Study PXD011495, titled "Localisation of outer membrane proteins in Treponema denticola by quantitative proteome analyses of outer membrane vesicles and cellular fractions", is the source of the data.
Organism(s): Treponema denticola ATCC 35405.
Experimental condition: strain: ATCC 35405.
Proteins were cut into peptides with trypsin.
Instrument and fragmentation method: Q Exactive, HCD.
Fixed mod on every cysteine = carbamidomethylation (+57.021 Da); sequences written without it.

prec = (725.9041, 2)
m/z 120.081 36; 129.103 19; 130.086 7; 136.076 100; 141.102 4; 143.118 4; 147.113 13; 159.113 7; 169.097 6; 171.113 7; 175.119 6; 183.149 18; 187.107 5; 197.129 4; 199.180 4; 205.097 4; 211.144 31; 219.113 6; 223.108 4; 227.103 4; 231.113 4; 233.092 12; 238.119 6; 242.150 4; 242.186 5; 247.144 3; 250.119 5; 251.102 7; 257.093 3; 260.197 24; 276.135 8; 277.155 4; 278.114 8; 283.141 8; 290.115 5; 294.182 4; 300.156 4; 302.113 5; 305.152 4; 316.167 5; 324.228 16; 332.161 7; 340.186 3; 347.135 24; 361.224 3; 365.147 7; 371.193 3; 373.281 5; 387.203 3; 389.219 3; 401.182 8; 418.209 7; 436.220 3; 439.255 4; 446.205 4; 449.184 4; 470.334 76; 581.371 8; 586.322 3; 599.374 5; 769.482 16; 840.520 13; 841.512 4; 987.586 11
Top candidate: GGYSVFAGLEPLLK, probability 0.99
Modified residues: none
From protein: Nicotinate phosphoribosyltransferase (TDE_0174, Q73RB7)
Precursor neutral mass: 1449.794 Da
Peak labels:
| m/z | ion |
|---|---|
| 136.076 | Imm-Y |
| 470.334 | y4 |
| 120.081 | Imm-F |
| 211.144 | internal PL |
| 347.135 | b4-H2O |
| 260.197 | y2 |
| 129.103 | y1-H2O |
| 183.149 | internal PL-CO |
| 324.228 | internal PLL |
| 769.482 | y7 |
| 840.520 | y8 |
| 147.113 | y1 |
| 233.092 | internal YS-H2O |
| 987.586 | y9 |
| 581.371 | y5-H2O |
| 278.114 | b3 |
| 276.135 | internal FAG |
| 130.086 | y1-NH3 |
| 171.113 | internal GL |
| 365.147 | b4 |
| 159.113 | internal SV-CO |
| 251.102 | internal YS |
| 219.113 | internal FA |
| 169.097 | internal SV-H2O |
| 599.374 | y5 |
| 373.281 | y3 |
| 250.119 | a3 |
| 187.107 | internal SV |
| 242.186 | y2-H2O |
| 143.118 | internal GL-CO |
| 227.103 | internal EP |
| 242.150 | internal AGL |
| 446.205 | b5-H2O |
| 300.156 | internal GLE |
| 223.108 | internal YS-CO |
| 247.144 | internal VF |
| 389.219 | internal FAGL |
| 340.186 | internal LEP |
| 371.193 | internal AGLE |